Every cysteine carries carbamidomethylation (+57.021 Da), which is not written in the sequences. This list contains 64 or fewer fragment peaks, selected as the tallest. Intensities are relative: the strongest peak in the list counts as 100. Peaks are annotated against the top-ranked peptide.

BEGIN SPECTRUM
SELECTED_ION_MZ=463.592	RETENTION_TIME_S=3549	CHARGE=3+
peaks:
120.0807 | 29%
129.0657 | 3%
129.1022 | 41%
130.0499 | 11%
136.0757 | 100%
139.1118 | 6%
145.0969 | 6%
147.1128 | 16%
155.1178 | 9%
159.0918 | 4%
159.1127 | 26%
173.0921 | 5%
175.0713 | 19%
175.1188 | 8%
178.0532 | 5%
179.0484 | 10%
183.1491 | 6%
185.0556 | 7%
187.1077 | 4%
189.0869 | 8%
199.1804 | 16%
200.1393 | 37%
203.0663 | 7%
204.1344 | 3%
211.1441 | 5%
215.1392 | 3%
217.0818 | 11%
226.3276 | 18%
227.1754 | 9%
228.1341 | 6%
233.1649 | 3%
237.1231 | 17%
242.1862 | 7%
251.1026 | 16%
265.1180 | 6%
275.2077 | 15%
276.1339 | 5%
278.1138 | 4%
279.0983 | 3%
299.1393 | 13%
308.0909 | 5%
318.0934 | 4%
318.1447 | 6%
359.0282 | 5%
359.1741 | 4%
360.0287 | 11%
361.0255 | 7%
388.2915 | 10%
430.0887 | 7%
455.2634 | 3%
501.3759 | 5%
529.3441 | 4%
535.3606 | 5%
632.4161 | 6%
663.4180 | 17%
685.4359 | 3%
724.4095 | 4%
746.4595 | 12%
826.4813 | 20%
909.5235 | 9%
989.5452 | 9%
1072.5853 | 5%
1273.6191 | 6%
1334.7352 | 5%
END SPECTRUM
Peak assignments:
| m/z | ion |
|---|---|
| 147.11 | y1 +K |
| 275.21 | y2 +K |
| 388.29 | y3 +I |
| 535.36 | y4 +F |
| 663.42 | y6 +GA |
| 826.48 | y7 +Y |
| 989.55 | y8 +Y |
| 228.13 | b2 +NI |
| 129.10 | y1-H2O |
| 1072.59 | y9-H2O |
| 200.14 | a2 |
| 276.13 | internal GAF |
| 120.08 | Imm-F |
| 136.08 | Imm-Y |
First choice: NIATYYGAFIKK
Reliability: firm
Molecular formula: C67H101N15O17; Theoretical neutral mass: 1387.7500 Da; Bond coverage: 8 of 11; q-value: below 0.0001; Order not shown by the fragments: N1-I2, A3-T4, G7-A8
Apparently also in the isolation window: DSDYYNMLLKK/3 at m/z 463.90, with b2 203.07, b3 318.09, y4 501.38, y5 632.42, y6 746.46, y7 909.52

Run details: Material from Rattus norvegicus was analysed. Conditions of this sample: strain: Brown Norway; material: visual cortex; treatment: orchiectomy. Digestion enzyme: trypsin. Mass spectrometer: Orbitrap Exploris 480.